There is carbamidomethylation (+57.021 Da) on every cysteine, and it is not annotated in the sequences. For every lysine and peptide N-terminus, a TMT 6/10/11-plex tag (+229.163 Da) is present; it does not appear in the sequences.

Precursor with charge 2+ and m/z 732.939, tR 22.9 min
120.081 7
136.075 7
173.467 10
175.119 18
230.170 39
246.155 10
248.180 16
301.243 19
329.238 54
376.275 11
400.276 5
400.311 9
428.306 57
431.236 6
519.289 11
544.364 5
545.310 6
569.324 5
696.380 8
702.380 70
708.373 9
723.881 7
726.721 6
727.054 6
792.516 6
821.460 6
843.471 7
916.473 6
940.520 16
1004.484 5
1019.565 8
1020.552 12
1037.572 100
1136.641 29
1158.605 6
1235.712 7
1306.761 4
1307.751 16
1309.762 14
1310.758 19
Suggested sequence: VVPPGLLEQQR
Confidence: near certain
Modifications: only the fixed ones; Theoretical neutral mass: 1463.8663 Da; Matched intensity: 59%; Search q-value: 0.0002; Measured neutral mass: 1463.863 Da
Peak assignments:
  1037.572 y9
  428.306 b2
  329.238 b1
  230.170 tag ion
  1136.641 y10
  301.243 a1
  175.119 y1
  940.520 y8
  1020.552 y9-NH3
  519.289 y9^2
  400.311 a2
  1019.565 y9-H2O
  843.471 y7
  792.516 b6
  431.236 y3

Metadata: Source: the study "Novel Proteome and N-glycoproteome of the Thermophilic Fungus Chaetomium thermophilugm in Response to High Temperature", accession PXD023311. Taxonomy: Thermochaetoides thermophila. For digestion, trypsin was used. Spectra from Q Exactive Plus, fragmentation method HCD.